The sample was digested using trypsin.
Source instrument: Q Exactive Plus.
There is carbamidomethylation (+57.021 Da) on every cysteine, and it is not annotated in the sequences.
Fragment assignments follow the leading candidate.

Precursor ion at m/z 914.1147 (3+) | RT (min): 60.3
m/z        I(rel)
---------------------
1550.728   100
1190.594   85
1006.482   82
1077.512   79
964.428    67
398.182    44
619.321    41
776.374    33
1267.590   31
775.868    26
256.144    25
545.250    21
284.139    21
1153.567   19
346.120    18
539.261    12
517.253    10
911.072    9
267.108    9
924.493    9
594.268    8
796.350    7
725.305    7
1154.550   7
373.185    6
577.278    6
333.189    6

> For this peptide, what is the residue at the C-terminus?
That is lysine (K).

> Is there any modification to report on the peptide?
No, none.

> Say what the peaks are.
256.144: internal-PW-CO | 267.108: b2 | 284.139: internal-PW | 333.189: y2 | 346.120: internal-CGQ | 398.182: internal-PWN | 539.261: b10 2+ | 545.250: internal-PWNF | 577.278: y9 2+ | 594.268: y4 | 619.321: b6 | 725.305: y5 | 775.868: y12 2+ | 776.374: y12 2+ 13C | 796.350: y6 | 964.428: b9 | 1006.482: y8 | 1077.512: b10 | 1153.567: y9 | 1190.594: b11 | 1267.590: y10 | 1550.728: y12

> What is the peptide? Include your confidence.
HEPVGVCGQIIPWNFPLAMCTWK
Match confidence: high, 99%